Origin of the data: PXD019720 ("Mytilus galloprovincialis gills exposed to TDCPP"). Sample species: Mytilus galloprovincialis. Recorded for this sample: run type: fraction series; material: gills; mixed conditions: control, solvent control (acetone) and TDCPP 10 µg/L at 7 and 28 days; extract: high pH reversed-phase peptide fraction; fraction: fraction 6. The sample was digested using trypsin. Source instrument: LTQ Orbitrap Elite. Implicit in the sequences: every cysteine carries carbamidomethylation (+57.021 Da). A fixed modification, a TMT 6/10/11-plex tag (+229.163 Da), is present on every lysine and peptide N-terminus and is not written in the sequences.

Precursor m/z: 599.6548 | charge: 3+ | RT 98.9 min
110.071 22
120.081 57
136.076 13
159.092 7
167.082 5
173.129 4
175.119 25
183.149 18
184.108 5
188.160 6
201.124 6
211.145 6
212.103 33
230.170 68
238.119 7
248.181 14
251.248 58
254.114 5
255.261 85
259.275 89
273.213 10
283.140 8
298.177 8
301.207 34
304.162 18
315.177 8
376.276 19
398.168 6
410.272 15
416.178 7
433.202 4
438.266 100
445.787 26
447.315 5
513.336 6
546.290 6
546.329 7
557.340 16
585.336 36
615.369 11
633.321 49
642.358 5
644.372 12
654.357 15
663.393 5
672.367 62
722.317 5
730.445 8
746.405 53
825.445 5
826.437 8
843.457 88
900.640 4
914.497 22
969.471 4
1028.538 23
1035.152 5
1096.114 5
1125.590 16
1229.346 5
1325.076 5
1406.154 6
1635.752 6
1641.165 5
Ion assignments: 175.119 y1, 304.162 y2, 433.202 y3, 546.290 y4, 633.321 y5, 746.405 y6, 843.457 y7, 914.497 y8, 1028.538 y9, 1125.590 y10, 301.207 b1, 438.266 b2, 585.336 b3, 672.367 b4, 416.178 y3-NH3, 825.445 y7-H2O, 826.437 y7-NH3, 654.357 b4-H2O, 273.213 a1, 410.272 a2, 557.340 a3, 644.372 a4, 173.129 internal-LS-CO, 183.149 internal-PL-CO, 184.108 internal-PN-CO, 201.124 internal-LS, 211.145 internal-PL, 212.103 internal-PN, 283.140 internal-PNA, 298.177 internal-PLS, 110.071 imm H, 120.081 imm F, 230.170 cleaved tag
Shortlist:
1. AHFSPNAPLSIEER (99%)
Chemical formula: C77[13C]4H126N21[15N]O24; Mass error: +0.3 ppm; Explained intensity: 66%; Cleavages seen: 13 of 13; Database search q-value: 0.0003; Protein: ER membrane protein complex subunit 10 (MGAL_10B032936, A0A8B6BNW5); Location: 42-55; Observed mass: 1795.943 Da